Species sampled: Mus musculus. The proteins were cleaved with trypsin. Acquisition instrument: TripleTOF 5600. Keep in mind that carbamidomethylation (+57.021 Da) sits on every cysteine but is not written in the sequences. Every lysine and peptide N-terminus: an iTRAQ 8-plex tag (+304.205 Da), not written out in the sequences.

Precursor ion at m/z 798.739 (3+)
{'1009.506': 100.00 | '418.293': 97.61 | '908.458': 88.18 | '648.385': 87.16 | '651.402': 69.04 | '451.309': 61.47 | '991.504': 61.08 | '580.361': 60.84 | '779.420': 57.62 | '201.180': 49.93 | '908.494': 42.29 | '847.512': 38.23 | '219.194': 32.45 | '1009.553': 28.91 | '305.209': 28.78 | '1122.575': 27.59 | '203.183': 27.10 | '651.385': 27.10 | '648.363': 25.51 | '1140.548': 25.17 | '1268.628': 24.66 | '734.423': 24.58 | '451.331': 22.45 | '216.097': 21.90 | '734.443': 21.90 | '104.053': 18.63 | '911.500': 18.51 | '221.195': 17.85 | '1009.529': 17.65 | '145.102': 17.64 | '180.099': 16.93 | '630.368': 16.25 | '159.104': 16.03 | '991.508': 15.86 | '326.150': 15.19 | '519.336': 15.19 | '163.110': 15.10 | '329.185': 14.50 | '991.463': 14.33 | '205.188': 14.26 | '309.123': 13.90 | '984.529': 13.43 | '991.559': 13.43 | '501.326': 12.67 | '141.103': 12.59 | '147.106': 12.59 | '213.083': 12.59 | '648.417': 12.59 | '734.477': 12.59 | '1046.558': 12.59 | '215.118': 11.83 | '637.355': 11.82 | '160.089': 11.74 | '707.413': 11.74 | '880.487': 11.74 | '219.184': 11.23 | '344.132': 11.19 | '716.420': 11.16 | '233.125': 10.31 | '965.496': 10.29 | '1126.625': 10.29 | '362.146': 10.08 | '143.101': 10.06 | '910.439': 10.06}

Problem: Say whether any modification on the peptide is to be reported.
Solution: Yes, modified as follows: oxidation on M12.

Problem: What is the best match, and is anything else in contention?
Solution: LTEMETMQSQLM(ox)AEK, probability 0.99

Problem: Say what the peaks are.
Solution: [(451.309, "y1"), (580.361, "y2"), (651.402, "y3"), (911.500, "y5"), (1126.625, "y7"), (418.293, "b1"), (519.336, "b2"), (648.385, "b3"), (779.420, "b4"), (908.458, "b5"), (1009.529, "b6"), (1140.548, "b7"), (1268.628, "b8"), (847.512, "y5-64"), (501.326, "b2-18"), (630.368, "b3-18"), (991.508, "b6-18"), (104.053, "imm(M)"), (305.209, "cleaved tag")]

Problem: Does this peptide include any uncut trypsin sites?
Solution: It has none.

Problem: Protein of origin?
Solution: Myosin-9 (Myh9, Q8VDD5), residues 868 to 882.

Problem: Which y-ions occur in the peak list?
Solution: y1, y2, y3, y5 and y7.

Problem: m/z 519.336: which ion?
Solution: The m/z 519.336 peak is b2, meaning the first 2 residues (LT), charge 1+.